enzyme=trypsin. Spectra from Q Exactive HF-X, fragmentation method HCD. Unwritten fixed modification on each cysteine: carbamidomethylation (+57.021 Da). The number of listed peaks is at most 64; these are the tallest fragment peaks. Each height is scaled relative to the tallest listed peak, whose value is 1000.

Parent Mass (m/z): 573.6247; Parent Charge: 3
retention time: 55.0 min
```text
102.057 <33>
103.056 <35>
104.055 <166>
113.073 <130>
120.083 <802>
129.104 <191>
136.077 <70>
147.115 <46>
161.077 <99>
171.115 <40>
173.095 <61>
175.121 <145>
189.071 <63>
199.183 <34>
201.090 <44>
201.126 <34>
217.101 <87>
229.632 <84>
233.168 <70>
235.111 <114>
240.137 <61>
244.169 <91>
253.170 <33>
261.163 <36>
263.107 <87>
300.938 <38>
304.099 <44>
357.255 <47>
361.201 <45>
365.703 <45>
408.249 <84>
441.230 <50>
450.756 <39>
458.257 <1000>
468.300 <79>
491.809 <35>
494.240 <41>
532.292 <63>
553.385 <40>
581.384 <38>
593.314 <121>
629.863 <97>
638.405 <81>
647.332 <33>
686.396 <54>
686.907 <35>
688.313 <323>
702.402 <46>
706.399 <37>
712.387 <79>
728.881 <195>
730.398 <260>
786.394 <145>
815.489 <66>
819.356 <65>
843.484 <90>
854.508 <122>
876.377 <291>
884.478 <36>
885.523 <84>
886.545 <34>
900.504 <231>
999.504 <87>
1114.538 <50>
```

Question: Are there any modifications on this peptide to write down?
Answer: No, there is none to report.

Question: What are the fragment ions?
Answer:
104.055	immonium M
120.083	immonium F
161.077	internal GM-CO
171.115	internal IG
175.121	y1
189.071	internal GM
229.632	y3²⁺
235.111	a2
263.107	b2
304.099	internal GMD
361.201	y2
365.703	b6²⁺
441.230	y3-NH3
450.756	b8²⁺
458.257	y3
468.300	internal LRPT
532.292	b4
688.313	y5
702.402	a6
712.387	b6-H2O
728.881	y12²⁺
730.398	b6
786.394	y13²⁺
815.489	a7
819.356	y6
843.484	b7
876.377	y7
900.504	b8

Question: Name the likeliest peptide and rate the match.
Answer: FDLRPTIGMDDPWR (confidence 0.85); else FDIRPTIGMDDPWR (confidence 0.10)
Mass alone cannot separate the I and L versions.

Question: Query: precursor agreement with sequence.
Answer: The m/z calculates to 573.6155, so the error is +16.1 ppm.

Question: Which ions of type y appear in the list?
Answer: y1, y2, y3, y5, y6, y7, y12 and y13.

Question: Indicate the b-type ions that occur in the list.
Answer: b2, b4, b6, b7 and b8.